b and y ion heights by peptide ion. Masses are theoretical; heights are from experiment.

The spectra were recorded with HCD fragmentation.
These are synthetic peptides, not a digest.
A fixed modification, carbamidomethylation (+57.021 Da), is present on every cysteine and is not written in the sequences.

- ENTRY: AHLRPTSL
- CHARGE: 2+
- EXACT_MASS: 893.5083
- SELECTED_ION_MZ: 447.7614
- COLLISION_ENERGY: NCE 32
       idx        M/Z  abundance annotation
===========================================
         1    110.071         20      Imm-H
         2    132.102         10         y1
         3    209.103         54         b2
         4    219.134          7         y2
         5    322.187          6         b3
         6    338.698          5       b6²⁺
         7    382.214          4       b7²⁺
         8    412.243         56       y7²⁺
         9    417.234          9         y4
        10    478.288          5         b4
        11    573.336         33         y5
        12    676.389          2         b6
        13    686.420        100         y6
        14    763.421          3         b7
        15    823.478          7         y7

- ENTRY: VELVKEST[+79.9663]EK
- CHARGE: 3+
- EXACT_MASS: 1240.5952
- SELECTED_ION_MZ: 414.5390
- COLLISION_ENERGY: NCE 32
       idx        M/Z  abundance annotation
===========================================
         1    147.113        100         y1
         2    229.118         90         b2
         3    276.155         28         y2
         4    342.202         22         b3
         5    393.224         20       b7²⁺
         6    401.173         13       y6²⁺
         7    673.244         11         y5
         8    801.339         40         y6
         9    900.407         10         y7

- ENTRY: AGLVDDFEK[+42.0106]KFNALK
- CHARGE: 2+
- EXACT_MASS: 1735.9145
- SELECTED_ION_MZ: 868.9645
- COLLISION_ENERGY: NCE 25
       idx        M/Z  abundance annotation
===========================================
         1    147.113         37         y1
         2    242.150         92         b3
         3    260.197         33         y2
         4    331.234         25         y3
         5    341.218         30         b4
         6    445.277         28         y4
         7    456.245         25         b5
         8    571.272         24         b6
         9    583.832          6       y9²⁺
        10    592.345         46         y5
        11    641.346         40      y10²⁺
        12    698.859         65      y11²⁺
        13    703.851         16      b12²⁺
        14    718.341         11         b7
        15    720.440         39         y6
        16    739.370         78      b13²⁺
        17    748.393         89      y12²⁺
        18    795.912         14      b14²⁺
        19    804.935         47      y13²⁺
        20    833.446         28      y14²⁺
        21    847.383         18         b8
        22    890.546         49         y7
        23   1017.489         26         b9
        24   1019.588         40         y8
        25   1145.584         14        b10
        26   1166.657         49         y9
        27   1281.684         50        y10
        28   1292.652         14        b11
        29   1396.711        100        y11
        30   1406.695         16        b12
        31   1477.732         23        b13
        32   1495.779         16        y12
        33   1590.816         19        b14

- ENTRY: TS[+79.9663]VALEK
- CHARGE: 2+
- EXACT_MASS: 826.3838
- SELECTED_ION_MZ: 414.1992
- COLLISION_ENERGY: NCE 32
       idx        M/Z  abundance annotation
===========================================
         1    147.113         44         y1
         2    269.053          5         b2
         3    276.155         35         y2
         4    280.176          1       y5²⁺
         5    368.122          2         b3
         6    389.239         29         y3
         7    439.159          2         b4
         8    460.277        100         y4
         9    559.345         14         y5
        10    726.343          2         y6